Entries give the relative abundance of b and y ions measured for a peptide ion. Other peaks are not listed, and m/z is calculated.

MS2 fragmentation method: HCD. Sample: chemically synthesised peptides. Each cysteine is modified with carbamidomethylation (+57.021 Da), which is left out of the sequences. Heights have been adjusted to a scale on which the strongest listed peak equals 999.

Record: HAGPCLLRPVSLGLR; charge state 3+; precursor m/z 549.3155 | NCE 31
175.1190 47 y1
209.1033 301 b2
266.1248 21 b3
318.6497 3 b6^2+
345.2245 4 y3
371.2345 14 y7^2+
449.2851 3 y8^2+
453.2423 35 b8^2+
458.3085 4 y4
505.8271 8 y9^2+
523.2082 7 b5
545.3406 12 y5
551.3029 5 b10^2+
562.3691 11 y10^2+
594.8190 10 b11^2+
636.2922 17 b6
642.3845 8 y11^2+
644.4090 4 y6
651.3610 7 b12^2+
679.8717 40 b13^2+
690.9108 124 y12^2+
719.4216 999 y13^2+
736.4138 21 b14^2+
741.4617 78 y7
749.3763 9 b7
754.9401 715 y14^2+

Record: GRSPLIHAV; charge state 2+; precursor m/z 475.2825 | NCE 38
118.0863 40 y1
189.1234 54 y2
199.6110 6 b4^2+
214.1299 62 b2
256.1530 4 b5^2+
301.1619 73 b3
312.6950 6 b6^2+
325.2052 7 y6^2+
326.1823 125 y3
381.2245 149 b7^2+
398.2146 11 b4
416.7430 24 b8^2+
439.2664 7 y4
511.2987 491 b5
552.3504 4 y5
624.3828 999 b6
649.4032 4 y6
736.4352 4 y7
761.4417 21 b7

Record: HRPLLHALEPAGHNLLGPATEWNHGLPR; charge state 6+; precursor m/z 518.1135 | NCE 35
175.1190 154 y1
272.1717 180 y2
290.1717 81 y5^2+
294.1673 36 b2
347.1932 41 y6^2+
356.5418 74 b9^3+
377.7272 413 b6^2+
385.2558 60 y3
413.2458 470 b7^2+
426.5510 52 y11^3+
440.2328 132 y7^2+
442.2773 273 y4
469.7878 137 b8^2+
477.2652 201 b13^3+
504.7541 105 y8^2+
515.2795 999 b14^3+
534.3091 282 b9^2+
552.9742 284 b15^3+
555.2780 221 y9^2+
579.3362 159 y5
590.7965 166 y10^2+
609.6761 112 b17^3+
617.3882 91 b5
639.3229 85 y11^2+
646.8647 165 b12^2+
667.8336 140 y12^2+
693.3791 140 y6
715.3942 84 b13^2+
772.4156 66 b14^2+
879.4584 84 y7

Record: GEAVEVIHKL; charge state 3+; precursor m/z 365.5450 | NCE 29
132.1019 422 y1
187.0713 772 b2
255.6736 84 y4^2+
258.1085 109 b3
260.1969 627 y2
305.2078 84 y5^2+
369.7291 159 y6^2+
397.2558 999 y3
419.2633 224 y7^2+
454.7818 108 y8^2+
510.3398 378 y4
609.4083 468 y5
738.4509 726 y6
837.5193 73 y7

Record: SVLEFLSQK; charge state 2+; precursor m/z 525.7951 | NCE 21
147.1128 88 y1
187.1077 973 b2
300.1918 323 b3
362.2034 203 y3
429.2344 123 b4
432.7449 476 y7^2+
622.3559 326 y5
751.3985 441 y6
864.4825 999 y7

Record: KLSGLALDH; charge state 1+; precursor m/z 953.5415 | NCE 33
156.0768 749 y1
242.1863 94 b2
271.1037 327 y2
329.2183 83 b3
384.1878 225 y3
455.2249 389 y4
499.3239 180 b5
568.3090 109 y5
570.3610 484 b6
625.3304 196 y6
683.4450 561 b7
712.3624 362 y7
798.4720 999 b8
825.4465 144 y8

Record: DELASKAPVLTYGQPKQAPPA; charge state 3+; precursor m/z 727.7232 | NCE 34
187.1077 674 y2
245.0768 410 b2
284.1605 999 y3
354.7056 42 y7^2+
355.1976 32 y4
358.1609 207 b3
406.7111 40 b8^2+
429.1980 130 b4
456.2453 28 b9^2+
516.2300 54 b5
635.8431 25 y12^2+
644.3250 29 b6
708.4039 138 y7
715.3621 179 b7
812.4149 41 b8
911.4833 100 b9
913.9860 30 b17^2+
949.5045 51 b18^2+
1024.5674 72 b10
1125.6150 34 b11
1473.7584 30 b14

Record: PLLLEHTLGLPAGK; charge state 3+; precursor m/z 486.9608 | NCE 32
147.1128 222 y1
186.6157 19 y4^2+
204.1343 347 y2
211.1441 521 b2
275.1714 88 y3
324.2282 116 b3
352.2105 219 b6^2+
372.2242 999 y4
402.7343 138 b7^2+
437.3122 48 b4
447.2638 228 y9^2+
459.2764 45 b8^2+
485.3082 54 y5
487.7871 132 b9^2+
511.7851 115 y10^2+
542.3297 385 y6
544.3292 50 b10^2+
566.3548 144 b5
568.3271 173 y11^2+
624.8691 440 y12^2+
655.4138 299 y7
681.4112 291 y13^2+
703.4138 70 b6
756.4614 293 y8
804.4614 34 b7
893.5203 120 y9
974.5670 93 b9
1022.5629 68 y10
1087.6510 53 b10

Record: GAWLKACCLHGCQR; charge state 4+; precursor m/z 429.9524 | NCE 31
129.0659 212 b2
175.1190 135 y1
303.1775 28 y2
315.1452 24 b3
329.1479 135 y5^2+
387.8285 14 y9^3+
430.5269 298 y10^3+
463.2082 59 y3
465.7053 82 y7^2+
468.2215 393 y11^3+
520.2296 477 y4
530.2480 252 y12^3+
545.7206 227 y8^2+
581.2391 999 y9^2+
645.2866 760 y10^2+
657.2886 332 y5
701.8287 246 y11^2+
707.8125 23 b12^2+
770.3726 96 y6
930.4033 92 y7
1090.4340 46 y8
1161.4711 42 y9

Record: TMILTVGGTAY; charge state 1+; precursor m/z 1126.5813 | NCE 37
182.0812 44 y1
233.0954 999 b2
253.1183 56 y2
346.1795 424 b3
459.2636 61 b4
560.3112 35 b5

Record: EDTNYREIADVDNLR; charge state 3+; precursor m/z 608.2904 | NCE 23
175.1190 23 y1
245.0768 117 b2
288.2030 17 y2
308.6743 104 y5^2+
346.1245 15 b3
366.1878 85 y6^2+
401.7063 140 y7^2+
402.2459 150 y3
454.6909 23 b7^2+
458.2484 23 y8^2+
511.2329 56 b8^2+
517.2729 781 y4
546.7515 26 b9^2+
600.8202 264 y10^2+
604.2650 68 b10^2+
616.3413 419 y5
682.3519 365 y11^2+
731.3682 902 y6
739.3734 262 y12^2+
789.8972 550 y13^2+
802.4053 999 y7
847.4106 139 y14^2+
908.3745 131 b7
1021.4585 60 b8
1207.5226 25 b10

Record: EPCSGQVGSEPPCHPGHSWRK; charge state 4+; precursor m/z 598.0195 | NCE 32
147.1128 66 y1
227.1026 9 b2
387.1333 12 b3
421.2051 15 y10^3+
434.2328 42 y7^2+
453.5560 367 y11^3+
576.3253 21 y4
631.3040 212 y10^2+
659.2454 152 b6
679.8304 999 y11^2+
744.3517 41 y12^2+
758.3138 39 b7
787.8677 92 y13^2+
815.3352 35 b8
816.3784 176 y14^2+
865.9127 37 y15^2+
867.4584 73 y7
902.3672 22 b9
1031.4098 16 b10
1261.6007 16 y10

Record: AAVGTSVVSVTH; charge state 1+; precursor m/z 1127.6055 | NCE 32
156.0768 532 y1
257.1244 668 y2
299.1714 102 b4
356.1928 177 y3
400.2191 176 b5
443.2249 999 y4
487.2511 306 b6
542.2933 617 y5
586.3195 535 b7
641.3617 227 y6
685.3879 245 b8
728.3937 162 y7
772.4199 206 b9
829.4414 77 y8
886.4629 217 y9